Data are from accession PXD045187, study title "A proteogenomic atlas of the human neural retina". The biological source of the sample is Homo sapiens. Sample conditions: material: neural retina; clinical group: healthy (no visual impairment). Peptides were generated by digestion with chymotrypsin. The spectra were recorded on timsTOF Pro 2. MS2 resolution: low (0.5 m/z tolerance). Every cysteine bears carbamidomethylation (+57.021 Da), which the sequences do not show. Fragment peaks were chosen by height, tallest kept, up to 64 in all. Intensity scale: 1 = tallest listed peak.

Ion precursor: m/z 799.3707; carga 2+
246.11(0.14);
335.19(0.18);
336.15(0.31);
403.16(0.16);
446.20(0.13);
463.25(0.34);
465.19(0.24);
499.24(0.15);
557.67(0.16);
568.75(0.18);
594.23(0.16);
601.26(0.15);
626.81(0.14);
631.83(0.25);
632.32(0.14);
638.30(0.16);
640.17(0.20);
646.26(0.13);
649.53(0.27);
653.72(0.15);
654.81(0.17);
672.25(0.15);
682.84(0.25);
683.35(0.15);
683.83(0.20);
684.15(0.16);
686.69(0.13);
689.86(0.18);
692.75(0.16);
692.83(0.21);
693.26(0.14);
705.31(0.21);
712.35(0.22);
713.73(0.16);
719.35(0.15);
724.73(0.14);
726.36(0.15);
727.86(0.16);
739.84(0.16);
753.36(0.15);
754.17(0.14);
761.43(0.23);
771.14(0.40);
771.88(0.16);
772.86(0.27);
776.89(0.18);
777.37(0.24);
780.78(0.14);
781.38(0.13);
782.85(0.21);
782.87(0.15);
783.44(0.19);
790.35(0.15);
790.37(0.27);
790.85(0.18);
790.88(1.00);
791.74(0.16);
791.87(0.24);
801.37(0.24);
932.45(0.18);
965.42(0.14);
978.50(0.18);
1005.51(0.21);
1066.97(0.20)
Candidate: YGDEEKDKGLQTSQ
Assignment confidence: high, 99%
Alternatives: none in contention
Modified residues: none; Molecular formula: C66H104N18O28; Mass error: +0.1 ppm; Cleavages seen: 7 of 13; Taxon: Homo sapiens; Precursor neutral mass: 1596.727 Da; Order taken from the database: Y1-D3, K6-D7, G9-L10, T12-Q14
Peak labels: {"y4": 463.25, "b3": 336.15, "precursor-H2O++": 790.37, "b4": 465.19, "y7": 761.43, "b6-NH3": 705.31, "b9-NH3": 1005.51, "y3": 335.19, "b5": 594.23, "b8": 965.42, "y4-NH3": 446.20}